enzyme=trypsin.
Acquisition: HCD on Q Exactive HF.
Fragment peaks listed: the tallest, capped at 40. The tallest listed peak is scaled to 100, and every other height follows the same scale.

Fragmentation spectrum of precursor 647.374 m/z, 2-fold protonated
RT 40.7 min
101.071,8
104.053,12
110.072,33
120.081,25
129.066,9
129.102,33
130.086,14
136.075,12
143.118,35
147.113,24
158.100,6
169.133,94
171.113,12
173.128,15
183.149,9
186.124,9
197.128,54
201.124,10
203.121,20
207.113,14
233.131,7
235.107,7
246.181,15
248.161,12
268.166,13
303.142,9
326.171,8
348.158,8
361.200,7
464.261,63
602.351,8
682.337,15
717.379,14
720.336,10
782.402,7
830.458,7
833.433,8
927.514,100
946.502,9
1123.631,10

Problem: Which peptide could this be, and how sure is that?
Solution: AVPVPLDIQDVK
Match probability: 0.99

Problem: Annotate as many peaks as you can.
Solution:
m/z 101.071: Imm-Q
m/z 129.102: y1-H2O
m/z 130.086: y1-NH3
m/z 143.118: a2
m/z 147.113: y1
m/z 169.133: internal VP-CO
m/z 171.113: b2
m/z 197.128: internal VP
m/z 246.181: y2
m/z 268.166: b3
m/z 326.171: internal PLD
m/z 464.261: y8(2+)
m/z 602.351: y5
m/z 682.337: internal PLDIQD
m/z 717.379: y6
m/z 830.458: y7
m/z 927.514: y8
m/z 1123.631: y10